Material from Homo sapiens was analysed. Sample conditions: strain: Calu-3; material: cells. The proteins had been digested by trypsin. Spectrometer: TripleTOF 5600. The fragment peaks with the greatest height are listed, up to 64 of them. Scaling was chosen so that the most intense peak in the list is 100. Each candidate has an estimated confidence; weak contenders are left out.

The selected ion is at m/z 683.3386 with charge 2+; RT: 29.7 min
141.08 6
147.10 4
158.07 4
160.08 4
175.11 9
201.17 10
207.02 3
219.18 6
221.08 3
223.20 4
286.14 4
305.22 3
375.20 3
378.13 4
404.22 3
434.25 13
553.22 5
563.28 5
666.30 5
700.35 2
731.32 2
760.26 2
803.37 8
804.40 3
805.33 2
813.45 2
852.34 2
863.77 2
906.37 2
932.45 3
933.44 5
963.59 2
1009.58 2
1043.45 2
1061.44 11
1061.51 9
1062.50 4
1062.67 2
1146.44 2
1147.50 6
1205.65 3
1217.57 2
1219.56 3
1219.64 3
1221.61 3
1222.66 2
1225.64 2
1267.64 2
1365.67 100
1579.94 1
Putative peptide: (itraq8)-EEHLC(mmts)TQR, 0.90
Explained intensity: 13%; Bond coverage: 5 of 7; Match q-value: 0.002; Protein match: Isoform 2 of Tropomyosin alpha-3 chain (TPM3, P06753-2); Neutral mass: 1364.663 Da; Residues whose order the peaks leave open: T6-R8
Assigned peaks: b1 434.25 | y6 803.37 | y4 553.22 | y5 666.30 | y3 404.22 | b3 700.35 | b4 813.45